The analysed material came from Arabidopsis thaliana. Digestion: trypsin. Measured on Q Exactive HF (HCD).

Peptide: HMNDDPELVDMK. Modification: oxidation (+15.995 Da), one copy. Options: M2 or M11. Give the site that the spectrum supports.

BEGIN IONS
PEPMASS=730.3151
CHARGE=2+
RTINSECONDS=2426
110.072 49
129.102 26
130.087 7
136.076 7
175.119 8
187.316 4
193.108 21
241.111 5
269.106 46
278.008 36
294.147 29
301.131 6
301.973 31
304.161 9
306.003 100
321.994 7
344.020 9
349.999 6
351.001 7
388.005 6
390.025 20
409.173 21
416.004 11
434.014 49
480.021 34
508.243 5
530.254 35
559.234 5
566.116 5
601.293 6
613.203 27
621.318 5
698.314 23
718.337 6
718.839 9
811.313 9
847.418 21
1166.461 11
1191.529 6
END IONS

b2 at 269.106, y2 at 294.147 and b5 at 613.203 can be explained by M11 but not by M2. Modification site M11, peptide HMNDDPELVDM[Oxidation]K.

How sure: 0.99
Fragment assignments: immonium H at 110.072 | y1-H2O at 129.102 | y1-NH3 at 130.087 | a2 at 241.111 | b2 at 269.106 | y2 at 294.147 | y3 at 409.173 | y4 at 508.243 | b5 at 613.203 | y5 at 621.318 | precursor-CH4SO++ at 698.314 | y7 at 847.418 | b10 at 1166.461 | y10 at 1191.529